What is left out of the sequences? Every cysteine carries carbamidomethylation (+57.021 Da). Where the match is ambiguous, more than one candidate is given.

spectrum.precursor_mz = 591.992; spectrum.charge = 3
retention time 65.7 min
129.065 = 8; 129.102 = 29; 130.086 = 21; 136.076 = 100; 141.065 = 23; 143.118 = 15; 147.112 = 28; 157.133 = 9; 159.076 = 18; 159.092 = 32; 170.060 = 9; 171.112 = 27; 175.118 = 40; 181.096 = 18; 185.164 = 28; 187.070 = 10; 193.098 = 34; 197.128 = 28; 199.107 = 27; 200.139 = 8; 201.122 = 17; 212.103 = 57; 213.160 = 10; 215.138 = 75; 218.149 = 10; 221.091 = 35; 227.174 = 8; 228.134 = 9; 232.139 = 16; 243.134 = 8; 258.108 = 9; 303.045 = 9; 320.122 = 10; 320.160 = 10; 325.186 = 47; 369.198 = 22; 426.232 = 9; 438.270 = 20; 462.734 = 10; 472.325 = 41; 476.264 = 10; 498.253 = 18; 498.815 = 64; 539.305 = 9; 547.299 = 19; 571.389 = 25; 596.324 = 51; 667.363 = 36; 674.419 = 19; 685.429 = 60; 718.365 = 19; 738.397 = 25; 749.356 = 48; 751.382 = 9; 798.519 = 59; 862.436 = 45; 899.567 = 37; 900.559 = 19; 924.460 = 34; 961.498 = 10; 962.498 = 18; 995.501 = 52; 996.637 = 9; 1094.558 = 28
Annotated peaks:
  175.118 y1 +R
  232.139 y2 +G
  369.198 y3 +H
  539.305 y5 +GI
  596.324 y6 +G
  667.363 y7 +A
  738.397 y8 +A
  924.460 y10 +GE
  462.734 y10^2
  995.501 y11 +A
  498.253 y11^2
  1094.558 y12 +V
  243.134 b2 +EI
  215.138 a2
  228.134 int(VAG)
  258.108 int(AGE)
  325.186 int(IPN)
  438.270 int(IPNL)
Candidate: EIPNLLVAGEAAGGIHGR [50%]; ELPNLLVAGEAAGGIHGR [50%]
Leucine and isoleucine cannot be told apart here.
Precursor neutral mass: 1772.954 Da
Probable second peptide in the scan: ADPTLNVALLR, charge 2, m/z 591.84; its peaks: b2 187.070, y4 472.325, y5 571.389, y6 685.429, y7 798.519, y8 899.567

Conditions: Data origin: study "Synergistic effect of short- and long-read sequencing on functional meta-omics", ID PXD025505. Conditions of this sample: organism: human gut metagenome; material: feces; clinical group: healthy; extract: protein fraction from sequential DNA/RNA/protein extraction, in-gel tryptic digest. Proteins were digested with trypsin. The instrument in this experiment was Q Exactive HF.